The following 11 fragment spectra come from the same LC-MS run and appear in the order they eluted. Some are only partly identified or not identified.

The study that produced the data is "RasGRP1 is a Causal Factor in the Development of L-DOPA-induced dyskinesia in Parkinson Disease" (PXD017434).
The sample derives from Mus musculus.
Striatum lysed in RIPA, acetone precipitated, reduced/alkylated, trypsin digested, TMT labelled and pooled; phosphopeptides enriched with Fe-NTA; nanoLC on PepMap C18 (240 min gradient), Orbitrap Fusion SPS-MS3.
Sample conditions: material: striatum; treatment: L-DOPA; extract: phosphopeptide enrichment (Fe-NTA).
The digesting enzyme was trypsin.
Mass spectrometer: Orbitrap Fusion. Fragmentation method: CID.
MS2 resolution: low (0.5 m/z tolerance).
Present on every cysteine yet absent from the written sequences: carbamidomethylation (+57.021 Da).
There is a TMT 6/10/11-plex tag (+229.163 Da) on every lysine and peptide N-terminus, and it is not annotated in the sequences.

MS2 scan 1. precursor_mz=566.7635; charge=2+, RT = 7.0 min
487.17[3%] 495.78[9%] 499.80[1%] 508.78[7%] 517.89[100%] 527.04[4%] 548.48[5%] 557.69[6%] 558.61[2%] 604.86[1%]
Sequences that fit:
1. STS[Phospho]STGQR	very low, 20%
2. S[Phospho]TSSTGQR	very low, 20%
3. ST[Phospho]SSTGQR	very low, 10%
Measured neutral mass: 1131.512 Da
Interpreted peaks for the leading candidate: [(487.17, "b3-H3PO4"), (517.89, "prec-H3PO4++"), (557.69, "prec-H2O++")]

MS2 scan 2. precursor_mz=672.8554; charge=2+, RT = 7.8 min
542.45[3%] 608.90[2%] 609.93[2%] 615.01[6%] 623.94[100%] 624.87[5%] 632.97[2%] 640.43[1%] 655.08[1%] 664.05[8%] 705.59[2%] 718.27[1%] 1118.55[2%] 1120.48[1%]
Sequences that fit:
1. RSS[Phospho]GSANK	very low, 30%
2. RS[Phospho]SGSANK	very low, 30%
Measured neutral mass: 1343.696 Da
Interpreted peaks for the leading candidate: [(542.45, "b3-H3PO4"), (623.94, "prec-H3PO4++"), (664.05, "prec-H2O++")]

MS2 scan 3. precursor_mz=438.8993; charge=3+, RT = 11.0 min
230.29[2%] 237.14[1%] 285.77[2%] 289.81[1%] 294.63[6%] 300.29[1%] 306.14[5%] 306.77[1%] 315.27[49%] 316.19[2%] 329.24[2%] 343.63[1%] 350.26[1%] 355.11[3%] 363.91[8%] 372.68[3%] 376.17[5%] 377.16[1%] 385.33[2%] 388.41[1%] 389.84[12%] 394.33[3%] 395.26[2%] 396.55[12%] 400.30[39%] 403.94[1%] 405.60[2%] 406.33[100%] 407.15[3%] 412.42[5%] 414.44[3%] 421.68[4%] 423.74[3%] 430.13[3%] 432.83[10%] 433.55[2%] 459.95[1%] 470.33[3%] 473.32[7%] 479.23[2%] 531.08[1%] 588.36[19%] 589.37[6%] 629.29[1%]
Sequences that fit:
1. RSSS[Phospho]PDK	high, 85%
Modified residues: phosphorylation on S4
Theoretical neutral mass: 1313.6746 Da
Measured neutral mass: 1313.676 Da
Interpreted peaks: [(376.17, "y1"), (588.36, "y3"), (470.33, "b6++"), (372.68, "y5-H3PO4++"), (315.27, "b4-H3PO4++"), (363.91, "b5-H3PO4++"), (406.33, "prec-H3PO4+++"), (432.83, "prec-H2O+++"), (377.16, "y1 iso1"), (589.37, "y3 iso1")]

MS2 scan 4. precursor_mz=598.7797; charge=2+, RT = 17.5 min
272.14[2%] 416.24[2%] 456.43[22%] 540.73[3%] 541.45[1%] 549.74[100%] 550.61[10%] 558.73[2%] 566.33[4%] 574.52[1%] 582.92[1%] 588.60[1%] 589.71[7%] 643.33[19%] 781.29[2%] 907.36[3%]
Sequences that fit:
1. ADSAS[Phospho]PSPR	high, 90%
Modified residues: phosphorylation on S5
Theoretical neutral mass: 1195.5437 Da
Measured neutral mass: 1195.545 Da
Interpreted peaks: [(272.14, "y2"), (456.43, "y4"), (781.29, "y7"), (416.24, "b2"), (643.33, "b5-H3PO4"), (907.36, "b7-H2O"), (549.74, "prec-H3PO4++"), (589.71, "prec-H2O++")]

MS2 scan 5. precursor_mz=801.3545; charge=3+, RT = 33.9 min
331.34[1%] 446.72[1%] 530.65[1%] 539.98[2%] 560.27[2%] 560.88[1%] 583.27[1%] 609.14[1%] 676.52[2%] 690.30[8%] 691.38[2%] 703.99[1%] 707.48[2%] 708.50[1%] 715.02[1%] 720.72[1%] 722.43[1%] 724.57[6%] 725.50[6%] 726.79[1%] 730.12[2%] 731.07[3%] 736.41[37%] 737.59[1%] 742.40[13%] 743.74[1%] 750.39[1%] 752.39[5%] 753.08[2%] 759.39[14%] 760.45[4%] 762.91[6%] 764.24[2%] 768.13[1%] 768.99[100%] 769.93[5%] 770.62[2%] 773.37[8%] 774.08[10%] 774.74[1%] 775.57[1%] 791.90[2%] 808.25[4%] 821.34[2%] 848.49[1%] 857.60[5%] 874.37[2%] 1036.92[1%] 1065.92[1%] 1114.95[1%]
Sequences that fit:
1. GSNSDS[Phospho]PPGHPAPAPS[Phospho]PERR	moderate, 70%
2. GS[Phospho]NSDSPPGHPAPAPS[Phospho]PERR	very low, 20%
3. GSNS[Phospho]DSPPGHPAPAPS[Phospho]PERR	very low, 5%
Measured neutral mass: 2401.042 Da
Interpreted peaks for the leading candidate: [(773.37, "y14++"), (690.30, "b5"), (857.60, "b6"), (808.25, "y15-H3PO4++"), (759.39, "b6-H3PO4"), (742.40, "b14-H3PO4++"), (768.99, "prec-H3PO4+++"), (691.38, "b5 iso1"), (760.45, "b6-H3PO4 iso1")]

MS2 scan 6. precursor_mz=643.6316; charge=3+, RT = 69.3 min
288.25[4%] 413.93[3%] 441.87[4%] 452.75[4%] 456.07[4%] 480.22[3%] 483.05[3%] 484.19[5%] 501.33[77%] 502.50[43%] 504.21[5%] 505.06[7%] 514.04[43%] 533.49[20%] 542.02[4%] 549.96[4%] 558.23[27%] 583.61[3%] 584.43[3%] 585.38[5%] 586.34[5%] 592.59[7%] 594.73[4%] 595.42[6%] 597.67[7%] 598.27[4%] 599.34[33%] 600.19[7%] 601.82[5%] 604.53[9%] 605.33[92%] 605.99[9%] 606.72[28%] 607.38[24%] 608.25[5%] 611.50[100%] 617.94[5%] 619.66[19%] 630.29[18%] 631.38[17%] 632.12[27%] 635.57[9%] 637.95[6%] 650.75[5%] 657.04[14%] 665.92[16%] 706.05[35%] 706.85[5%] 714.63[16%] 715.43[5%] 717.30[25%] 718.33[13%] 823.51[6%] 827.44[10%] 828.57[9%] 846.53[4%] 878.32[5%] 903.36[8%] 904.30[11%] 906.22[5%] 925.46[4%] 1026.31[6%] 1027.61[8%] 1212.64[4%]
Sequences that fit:
1. VDNSS[Phospho]LTGESEPQTR	low, 50%
2. VDNS[Phospho]SLTGESEPQTR	very low, 35%
3. VDNSSLT[Phospho]GESEPQTR	very low, 10%
Measured neutral mass: 1927.873 Da
Interpreted peaks for the leading candidate: [(501.33, "y4"), (630.29, "y5"), (717.30, "y6"), (846.53, "y7"), (903.36, "y8"), (558.23, "b3"), (925.46, "b6"), (1026.31, "b7"), (514.04, "b7++"), (1212.64, "b9"), (606.72, "b9++"), (484.19, "y4-NH3"), (533.49, "b8-H2O++"), (665.92, "b11-H3PO4++"), (706.05, "b11-H2O++"), (714.63, "b12-H3PO4++ or b11++"), (827.44, "b6-H3PO4 or b13++"), (718.33, "y6 iso1")]

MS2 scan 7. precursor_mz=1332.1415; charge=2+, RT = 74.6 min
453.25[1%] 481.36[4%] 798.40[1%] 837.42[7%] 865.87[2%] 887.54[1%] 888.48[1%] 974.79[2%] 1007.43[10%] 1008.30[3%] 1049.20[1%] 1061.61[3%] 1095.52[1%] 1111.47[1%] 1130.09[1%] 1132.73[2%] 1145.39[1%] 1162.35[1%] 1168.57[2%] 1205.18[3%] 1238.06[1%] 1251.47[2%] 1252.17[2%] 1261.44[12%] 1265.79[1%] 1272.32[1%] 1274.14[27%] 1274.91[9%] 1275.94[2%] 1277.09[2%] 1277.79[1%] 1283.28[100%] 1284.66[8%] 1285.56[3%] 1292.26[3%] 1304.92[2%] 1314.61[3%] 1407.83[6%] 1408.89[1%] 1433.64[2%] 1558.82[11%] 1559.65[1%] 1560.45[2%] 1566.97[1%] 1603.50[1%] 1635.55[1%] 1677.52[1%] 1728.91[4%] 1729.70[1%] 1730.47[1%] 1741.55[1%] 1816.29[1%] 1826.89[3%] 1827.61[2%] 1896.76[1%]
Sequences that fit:
1. NHPGSDTS[Phospho]PEAEASSGGGGVALK	high, 85%
2. NHPGSDT[Phospho]SPEAEASSGGGGVALK	very low, 5%
Modified residues: phosphorylation on S8
Theoretical neutral mass: 2662.2641 Da
Measured neutral mass: 2662.268 Da
Interpreted peaks for the leading candidate: [(887.54, "y8"), (1061.61, "y10"), (1132.73, "y11"), (1558.82, "y15"), (1826.89, "y17"), (481.36, "b2"), (837.42, "b6"), (1728.91, "y17-H3PO4"), (1007.43, "b8-H3PO4"), (1314.61, "b10-NH3"), (1433.64, "b12-H3PO4"), (1283.28, "prec-H3PO4++"), (1008.30, "b8-H3PO4 iso1"), (1559.65, "y15 iso1")]

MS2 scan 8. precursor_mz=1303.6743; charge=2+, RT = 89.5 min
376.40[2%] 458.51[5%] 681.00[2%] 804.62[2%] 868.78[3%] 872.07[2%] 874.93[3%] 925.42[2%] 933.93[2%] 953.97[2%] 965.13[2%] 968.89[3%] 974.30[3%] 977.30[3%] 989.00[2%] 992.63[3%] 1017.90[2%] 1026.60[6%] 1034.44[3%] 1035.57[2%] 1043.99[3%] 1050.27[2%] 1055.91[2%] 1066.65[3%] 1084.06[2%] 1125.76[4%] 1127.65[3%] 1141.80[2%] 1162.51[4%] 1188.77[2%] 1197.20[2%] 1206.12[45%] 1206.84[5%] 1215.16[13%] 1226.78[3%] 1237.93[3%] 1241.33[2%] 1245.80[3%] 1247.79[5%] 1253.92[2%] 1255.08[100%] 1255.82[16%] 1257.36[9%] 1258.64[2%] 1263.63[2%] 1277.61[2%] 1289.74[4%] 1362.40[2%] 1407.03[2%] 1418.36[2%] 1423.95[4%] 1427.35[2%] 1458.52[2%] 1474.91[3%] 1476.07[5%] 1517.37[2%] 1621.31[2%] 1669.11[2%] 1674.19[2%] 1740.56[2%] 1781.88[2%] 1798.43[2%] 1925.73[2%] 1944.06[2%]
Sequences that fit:
1. LDS[Phospho]PSRS[Phospho]PSKVEVTEK	low, 60%
2. LDSPS[Phospho]RS[Phospho]PSKVEVTEK	very low, 20%
3. LDS[Phospho]PS[Phospho]RSPSKVEVTEK	very low, 5%
Measured neutral mass: 2605.334 Da
Interpreted peaks for the leading candidate: [(1474.91, "y9"), (458.51, "b2"), (1034.44, "b7-H3PO4"), (1255.08, "prec-H3PO4++"), (1035.57, "b7-H3PO4 iso1")]

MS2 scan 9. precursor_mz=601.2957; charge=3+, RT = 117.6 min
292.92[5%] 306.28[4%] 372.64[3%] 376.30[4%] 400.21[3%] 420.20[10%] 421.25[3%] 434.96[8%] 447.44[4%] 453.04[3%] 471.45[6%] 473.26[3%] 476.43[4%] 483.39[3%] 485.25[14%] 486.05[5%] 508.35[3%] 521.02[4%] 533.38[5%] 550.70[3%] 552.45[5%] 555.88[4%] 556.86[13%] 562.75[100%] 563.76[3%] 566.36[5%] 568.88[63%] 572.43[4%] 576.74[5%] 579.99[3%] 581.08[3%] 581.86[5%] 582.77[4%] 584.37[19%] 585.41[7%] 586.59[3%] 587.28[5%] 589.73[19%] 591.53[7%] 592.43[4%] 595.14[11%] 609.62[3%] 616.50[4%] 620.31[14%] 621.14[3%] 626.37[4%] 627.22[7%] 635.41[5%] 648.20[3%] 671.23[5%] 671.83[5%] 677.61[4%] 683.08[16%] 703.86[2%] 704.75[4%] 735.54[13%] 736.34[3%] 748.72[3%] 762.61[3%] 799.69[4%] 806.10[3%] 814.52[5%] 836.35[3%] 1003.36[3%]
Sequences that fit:
1. QILSQS[Phospho]TDSLNMR	high, 90%
2. QILSQST[Phospho]DSLNMR	very low, 5%
Modified residues: phosphorylation on S6
Theoretical neutral mass: 1800.8644 Da
Measured neutral mass: 1800.865 Da
Interpreted peaks for the leading candidate: [(306.28, "y2"), (420.20, "y3"), (533.38, "y4"), (620.31, "y5"), (735.54, "y6"), (836.35, "y7"), (1003.36, "y8"), (471.45, "b2"), (584.37, "b3"), (485.25, "b7-H3PO4++"), (683.08, "b10-H2O++"), (568.88, "prec-H3PO4+++"), (421.25, "y3 iso1"), (585.41, "b3 iso1"), (621.14, "y5 iso1"), (736.34, "y6 iso1")]

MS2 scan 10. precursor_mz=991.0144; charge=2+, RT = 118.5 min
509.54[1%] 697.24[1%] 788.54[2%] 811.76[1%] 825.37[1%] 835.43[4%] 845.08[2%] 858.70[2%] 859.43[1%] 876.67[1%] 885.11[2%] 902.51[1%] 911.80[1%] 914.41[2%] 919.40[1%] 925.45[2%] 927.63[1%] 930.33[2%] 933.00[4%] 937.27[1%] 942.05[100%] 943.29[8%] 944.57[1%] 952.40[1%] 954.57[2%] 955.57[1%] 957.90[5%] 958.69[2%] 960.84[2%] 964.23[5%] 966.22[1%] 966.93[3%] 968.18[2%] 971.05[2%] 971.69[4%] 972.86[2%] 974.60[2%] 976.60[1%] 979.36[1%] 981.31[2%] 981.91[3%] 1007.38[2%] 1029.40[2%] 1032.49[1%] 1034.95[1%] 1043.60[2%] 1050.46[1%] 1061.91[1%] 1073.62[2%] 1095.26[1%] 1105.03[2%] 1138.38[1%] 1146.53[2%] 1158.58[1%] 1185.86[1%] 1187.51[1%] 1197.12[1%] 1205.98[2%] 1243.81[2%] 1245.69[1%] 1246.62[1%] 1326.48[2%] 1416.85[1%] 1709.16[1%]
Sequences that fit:
1. S[Phospho]LDIAEAHPQFSK	high, 90%
Modified residues: phosphorylation on S1
Theoretical neutral mass: 1980.0123 Da
Measured neutral mass: 1980.014 Da
Interpreted peaks: [(835.43, "y5"), (942.05, "prec-H3PO4++"), (981.91, "prec-H2O++")]

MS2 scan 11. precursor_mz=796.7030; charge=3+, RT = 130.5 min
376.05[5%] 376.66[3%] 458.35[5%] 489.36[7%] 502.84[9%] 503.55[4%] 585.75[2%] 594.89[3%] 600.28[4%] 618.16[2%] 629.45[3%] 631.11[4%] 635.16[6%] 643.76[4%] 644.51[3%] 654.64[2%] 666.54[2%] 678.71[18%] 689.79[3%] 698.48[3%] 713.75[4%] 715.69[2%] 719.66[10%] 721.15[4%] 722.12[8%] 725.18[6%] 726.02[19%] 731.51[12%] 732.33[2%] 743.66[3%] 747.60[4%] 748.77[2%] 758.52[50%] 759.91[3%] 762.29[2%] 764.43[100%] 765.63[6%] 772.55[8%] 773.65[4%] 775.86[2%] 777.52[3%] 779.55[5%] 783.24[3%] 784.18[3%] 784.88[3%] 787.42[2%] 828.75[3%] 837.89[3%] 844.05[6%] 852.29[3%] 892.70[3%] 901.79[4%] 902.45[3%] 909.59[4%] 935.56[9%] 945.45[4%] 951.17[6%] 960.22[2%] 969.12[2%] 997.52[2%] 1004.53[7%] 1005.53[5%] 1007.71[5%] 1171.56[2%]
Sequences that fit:
1. LDHALSS[Phospho]PSS[Phospho]PCEEIK	low, 60%
2. LDHALS[Phospho]SPSS[Phospho]PCEEIK	very low, 20%
3. LDHALSS[Phospho]PS[Phospho]SPCEEIK	very low, 10%
Measured neutral mass: 2387.087 Da
Interpreted peaks for the leading candidate: [(489.36, "y2"), (1004.53, "y6"), (502.84, "y6++"), (1171.56, "y7"), (678.71, "y9++"), (458.35, "b2"), (666.54, "b4"), (779.55, "b5"), (629.45, "y9-H3PO4++"), (935.56, "b7-H3PO4"), (643.76, "b10-H3PO4++"), (772.55, "b12-H3PO4++"), (764.43, "prec-H3PO4+++")]